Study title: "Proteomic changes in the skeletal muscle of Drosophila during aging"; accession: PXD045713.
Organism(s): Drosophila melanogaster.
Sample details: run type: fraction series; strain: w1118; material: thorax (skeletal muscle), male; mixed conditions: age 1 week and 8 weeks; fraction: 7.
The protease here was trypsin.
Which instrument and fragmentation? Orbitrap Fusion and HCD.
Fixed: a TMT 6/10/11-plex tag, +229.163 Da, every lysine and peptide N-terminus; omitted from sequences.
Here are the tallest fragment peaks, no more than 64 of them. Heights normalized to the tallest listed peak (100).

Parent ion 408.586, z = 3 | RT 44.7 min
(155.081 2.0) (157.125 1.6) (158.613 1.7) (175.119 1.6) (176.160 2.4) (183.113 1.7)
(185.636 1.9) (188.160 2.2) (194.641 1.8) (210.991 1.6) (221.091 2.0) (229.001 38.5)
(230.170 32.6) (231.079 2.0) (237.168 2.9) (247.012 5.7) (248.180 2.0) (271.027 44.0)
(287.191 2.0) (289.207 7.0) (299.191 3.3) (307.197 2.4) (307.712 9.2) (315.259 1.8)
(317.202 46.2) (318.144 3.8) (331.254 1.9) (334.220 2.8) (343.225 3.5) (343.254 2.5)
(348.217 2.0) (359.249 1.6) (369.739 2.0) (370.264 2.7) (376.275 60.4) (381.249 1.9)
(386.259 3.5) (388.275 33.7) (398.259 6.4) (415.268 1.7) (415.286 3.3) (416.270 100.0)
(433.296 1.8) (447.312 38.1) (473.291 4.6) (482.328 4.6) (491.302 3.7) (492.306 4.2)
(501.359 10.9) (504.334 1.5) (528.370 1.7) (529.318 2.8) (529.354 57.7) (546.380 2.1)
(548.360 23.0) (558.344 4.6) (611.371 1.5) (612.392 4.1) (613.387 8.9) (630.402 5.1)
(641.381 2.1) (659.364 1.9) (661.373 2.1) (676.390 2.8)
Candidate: SVIM[Oxidation]TAK
Confidence in the match: more likely than not, 75%
Competing matches: SVLM[Oxidation]TAK (less likely, 20%)
Precursor neutral mass: 1222.736 Da
Peak annotations for the leading candidate:
mz,ion
230.170,cleaved tag
289.207,a1
317.202,b1
359.249,y1-NH3
376.275,y1
388.275,a2
398.259,b2-H2O
416.270,b2
447.312,y2
501.359,a3
529.354,b3
548.360,y3
612.392,b4-CH4SO
676.390,b4